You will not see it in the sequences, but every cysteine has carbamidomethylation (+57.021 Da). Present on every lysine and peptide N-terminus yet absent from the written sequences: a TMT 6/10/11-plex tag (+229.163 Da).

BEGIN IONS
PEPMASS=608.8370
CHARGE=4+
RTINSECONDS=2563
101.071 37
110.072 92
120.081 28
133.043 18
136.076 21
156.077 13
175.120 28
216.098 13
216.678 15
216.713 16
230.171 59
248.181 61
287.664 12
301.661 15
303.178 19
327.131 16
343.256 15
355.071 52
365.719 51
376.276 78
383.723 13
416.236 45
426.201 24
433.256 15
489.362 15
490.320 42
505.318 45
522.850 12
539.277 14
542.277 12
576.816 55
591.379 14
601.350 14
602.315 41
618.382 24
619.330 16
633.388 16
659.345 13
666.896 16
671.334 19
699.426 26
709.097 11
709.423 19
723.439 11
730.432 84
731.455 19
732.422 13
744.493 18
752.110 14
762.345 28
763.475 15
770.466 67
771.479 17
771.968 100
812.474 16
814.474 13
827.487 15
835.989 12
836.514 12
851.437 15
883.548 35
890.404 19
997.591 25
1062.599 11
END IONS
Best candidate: ADWCQPLKEDLQNK - 99%
Modifications: only the fixed ones
Molecular formula: C99[13C]12H177N24[15N]3O31S
Precursor error: +2.1 ppm
Explained intensity: 35%
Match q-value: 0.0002
Organism: Rattus norvegicus
Residues the ladder does not order: A1-D2, K8-D10
Peaks accounted for: 376.28 -> y1; 490.32 -> y2; 618.38 -> y3; 731.46 -> y4; 666.90 -> y7^2+; 723.44 -> y8^2+; 771.97 -> y9^2+; 835.99 -> y10^2+; 416.24 -> b2; 602.32 -> b3; 762.35 -> b4; 890.40 -> b5; 851.44 -> b10^2+; 601.35 -> y3-NH3; 827.49 -> y10-NH3^2+; 812.47 -> PLKED internal; 101.07 -> Imm-Q; 133.04 -> Imm-C(cam); 230.17 -> cleaved tag

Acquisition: The biological source of the sample is Rattus norvegicus. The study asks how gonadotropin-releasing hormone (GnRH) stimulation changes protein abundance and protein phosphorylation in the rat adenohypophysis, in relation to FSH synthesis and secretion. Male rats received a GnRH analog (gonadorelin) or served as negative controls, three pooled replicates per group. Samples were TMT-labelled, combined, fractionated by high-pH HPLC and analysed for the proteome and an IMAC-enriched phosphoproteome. Recorded for this sample: material: adenohypophysis; multiplexed conditions: negative control and GnRH (gonadorelin) treated. Protease used: trypsin. The measurements used Q Exactive HF as the mass spectrometer and HCD for fragmentation.